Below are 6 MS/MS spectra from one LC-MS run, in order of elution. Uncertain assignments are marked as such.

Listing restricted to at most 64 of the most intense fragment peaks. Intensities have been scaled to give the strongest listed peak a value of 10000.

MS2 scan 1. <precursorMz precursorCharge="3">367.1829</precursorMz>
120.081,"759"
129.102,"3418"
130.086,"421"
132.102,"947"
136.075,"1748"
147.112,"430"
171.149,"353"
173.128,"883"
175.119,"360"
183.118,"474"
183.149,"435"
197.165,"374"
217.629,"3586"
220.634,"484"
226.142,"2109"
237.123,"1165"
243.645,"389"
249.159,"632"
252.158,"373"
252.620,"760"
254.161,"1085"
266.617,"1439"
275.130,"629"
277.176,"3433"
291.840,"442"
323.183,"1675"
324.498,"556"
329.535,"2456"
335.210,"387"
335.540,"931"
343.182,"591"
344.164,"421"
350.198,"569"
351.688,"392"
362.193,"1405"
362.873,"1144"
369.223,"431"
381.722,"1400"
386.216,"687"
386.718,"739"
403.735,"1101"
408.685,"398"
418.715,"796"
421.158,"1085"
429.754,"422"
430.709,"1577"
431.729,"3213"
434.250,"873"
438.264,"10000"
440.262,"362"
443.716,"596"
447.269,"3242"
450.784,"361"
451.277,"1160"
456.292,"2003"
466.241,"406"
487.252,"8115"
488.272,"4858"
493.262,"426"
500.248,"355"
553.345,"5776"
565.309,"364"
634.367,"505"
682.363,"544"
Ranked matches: no reliable match

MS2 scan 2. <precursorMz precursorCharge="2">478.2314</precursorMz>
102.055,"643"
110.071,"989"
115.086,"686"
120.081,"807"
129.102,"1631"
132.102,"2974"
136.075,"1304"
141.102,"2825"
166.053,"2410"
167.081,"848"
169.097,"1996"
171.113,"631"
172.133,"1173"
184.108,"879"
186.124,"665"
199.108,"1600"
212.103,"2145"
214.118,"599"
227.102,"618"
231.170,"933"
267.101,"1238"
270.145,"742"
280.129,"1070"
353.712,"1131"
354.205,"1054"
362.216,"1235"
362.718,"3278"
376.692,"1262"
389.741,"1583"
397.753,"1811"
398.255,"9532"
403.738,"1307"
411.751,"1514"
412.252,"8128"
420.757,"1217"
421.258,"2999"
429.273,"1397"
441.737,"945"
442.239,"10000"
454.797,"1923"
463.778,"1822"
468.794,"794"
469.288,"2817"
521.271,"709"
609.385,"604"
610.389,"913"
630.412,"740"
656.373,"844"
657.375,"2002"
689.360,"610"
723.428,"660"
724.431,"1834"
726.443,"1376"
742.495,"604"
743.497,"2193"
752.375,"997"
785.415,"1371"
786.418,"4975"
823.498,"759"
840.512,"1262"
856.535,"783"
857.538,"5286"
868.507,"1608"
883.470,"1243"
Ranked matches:
1) TPAPPGPATM(+15.99) (fairly confident)
Peak annotations: y1 (166.053), y2 (267.101), b2 (199.108), b3 (270.145), b6 (521.271), b8 (689.360), y1-CH4SO (102.055), a2 (171.113)

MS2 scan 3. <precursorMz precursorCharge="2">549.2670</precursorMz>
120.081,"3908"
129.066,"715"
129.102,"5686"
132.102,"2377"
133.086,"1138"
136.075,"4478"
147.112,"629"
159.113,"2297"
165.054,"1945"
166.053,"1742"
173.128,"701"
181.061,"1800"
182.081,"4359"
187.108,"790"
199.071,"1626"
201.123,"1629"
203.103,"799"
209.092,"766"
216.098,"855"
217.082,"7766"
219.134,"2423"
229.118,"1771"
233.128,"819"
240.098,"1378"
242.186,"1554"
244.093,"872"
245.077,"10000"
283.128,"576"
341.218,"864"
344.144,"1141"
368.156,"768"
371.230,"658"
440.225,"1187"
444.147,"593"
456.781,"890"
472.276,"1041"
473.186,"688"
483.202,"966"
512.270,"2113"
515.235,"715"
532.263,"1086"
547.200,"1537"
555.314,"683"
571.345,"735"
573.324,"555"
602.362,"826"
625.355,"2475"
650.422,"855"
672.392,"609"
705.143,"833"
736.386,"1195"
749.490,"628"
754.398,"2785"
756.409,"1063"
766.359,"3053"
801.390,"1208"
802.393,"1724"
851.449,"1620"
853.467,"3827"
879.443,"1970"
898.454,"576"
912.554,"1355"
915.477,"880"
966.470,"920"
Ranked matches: no peptide assigned

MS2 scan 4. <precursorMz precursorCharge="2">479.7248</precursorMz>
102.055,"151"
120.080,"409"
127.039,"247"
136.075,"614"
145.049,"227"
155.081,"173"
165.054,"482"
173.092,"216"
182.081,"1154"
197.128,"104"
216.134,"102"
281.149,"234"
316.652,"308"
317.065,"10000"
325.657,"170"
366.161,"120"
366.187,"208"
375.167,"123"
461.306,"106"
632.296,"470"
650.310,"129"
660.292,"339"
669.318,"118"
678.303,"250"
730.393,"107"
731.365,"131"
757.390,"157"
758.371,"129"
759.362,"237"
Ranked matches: unassigned

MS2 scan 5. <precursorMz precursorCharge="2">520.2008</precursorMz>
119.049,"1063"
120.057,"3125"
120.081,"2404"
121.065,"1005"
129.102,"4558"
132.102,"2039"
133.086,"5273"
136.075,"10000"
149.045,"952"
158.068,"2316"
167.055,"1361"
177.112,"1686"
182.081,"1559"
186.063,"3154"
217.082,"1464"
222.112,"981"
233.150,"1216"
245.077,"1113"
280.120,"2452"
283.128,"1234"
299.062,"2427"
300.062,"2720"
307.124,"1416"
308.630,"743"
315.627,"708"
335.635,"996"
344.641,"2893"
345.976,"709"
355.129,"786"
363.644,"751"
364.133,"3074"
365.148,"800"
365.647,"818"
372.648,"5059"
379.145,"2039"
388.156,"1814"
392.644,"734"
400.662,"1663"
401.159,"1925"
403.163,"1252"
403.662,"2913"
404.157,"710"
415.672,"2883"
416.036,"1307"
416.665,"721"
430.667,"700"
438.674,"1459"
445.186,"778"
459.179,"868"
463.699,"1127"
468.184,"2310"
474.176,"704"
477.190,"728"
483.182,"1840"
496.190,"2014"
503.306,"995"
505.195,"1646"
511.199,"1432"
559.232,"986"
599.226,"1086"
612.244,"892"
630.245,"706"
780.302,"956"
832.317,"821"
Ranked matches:
1) NYYGNSCGY-(-0.98) (doubtful)
Peak annotations: y6 (599.226), b5 (612.244), precursor-H2O++ (511.199), imm(Y) (136.075)

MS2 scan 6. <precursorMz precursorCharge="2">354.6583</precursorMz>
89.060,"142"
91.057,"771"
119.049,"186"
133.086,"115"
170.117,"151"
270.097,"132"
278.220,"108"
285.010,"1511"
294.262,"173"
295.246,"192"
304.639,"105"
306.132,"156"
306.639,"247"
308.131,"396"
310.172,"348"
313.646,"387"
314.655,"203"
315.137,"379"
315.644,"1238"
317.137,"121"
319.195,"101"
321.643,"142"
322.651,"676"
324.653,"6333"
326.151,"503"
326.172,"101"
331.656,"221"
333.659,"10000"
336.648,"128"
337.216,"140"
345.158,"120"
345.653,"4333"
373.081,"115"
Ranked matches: not identified

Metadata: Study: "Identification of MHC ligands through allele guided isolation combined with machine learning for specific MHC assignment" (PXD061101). organism=Homo sapiens. Sample conditions: strain: LP-1; material: cell line MHC class I immunopeptides; extract: 20% acetonitrile C18 elution. Enzyme: none (no digestion step). The mass spectrometer used was Q Exactive, with HCD as the fragmentation method.